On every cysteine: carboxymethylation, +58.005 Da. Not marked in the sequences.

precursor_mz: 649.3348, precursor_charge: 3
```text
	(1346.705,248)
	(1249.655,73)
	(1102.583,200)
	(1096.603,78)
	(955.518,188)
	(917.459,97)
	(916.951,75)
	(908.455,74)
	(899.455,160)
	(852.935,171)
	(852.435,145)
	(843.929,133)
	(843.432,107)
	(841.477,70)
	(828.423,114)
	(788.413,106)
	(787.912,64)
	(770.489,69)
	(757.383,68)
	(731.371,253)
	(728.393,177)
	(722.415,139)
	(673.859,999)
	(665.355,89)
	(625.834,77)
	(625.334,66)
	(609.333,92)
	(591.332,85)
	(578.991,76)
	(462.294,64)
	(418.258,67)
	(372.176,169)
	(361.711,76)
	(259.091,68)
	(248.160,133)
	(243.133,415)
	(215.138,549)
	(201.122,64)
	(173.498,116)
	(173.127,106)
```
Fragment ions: y11(2+) 673.859 | a2 215.138 | b2 243.133 | y12(2+) 731.371 | y11 1346.705 | y9 1102.583 | y8 955.518 | y6 728.393 | y14(2+) iso1 852.935 | b3 372.176 | y14(2+) 852.435 | y14-NH3(2+) 843.929 | y2 248.160 | y14-H2O(2+) 843.432 | y13(2+) iso1 788.413 | y15(2+) iso1 917.459 | y5 591.332 | y10(2+) iso1 625.834 | y15(2+) 916.951 | y10 1249.655 | y7 841.477 | EE internal 259.091 | y10(2+) 625.334 | y13(2+) 787.912 | y4 462.294
Putative peptide: IEELDPFFNLHETITK - 0.99
Mass error: -0.4 ppm
Backbone bonds with an ion: 13 of 15
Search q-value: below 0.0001
Precursor neutral mass: 1944.983 Da
Stretches of unproven order: T13-I14, T15-K16

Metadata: The biological source of the sample is Sus scrofa. Experimental condition: material: vocal fold; treatment: decellularized. Protein digestion was performed with trypsin. Recorded on Orbitrap Fusion.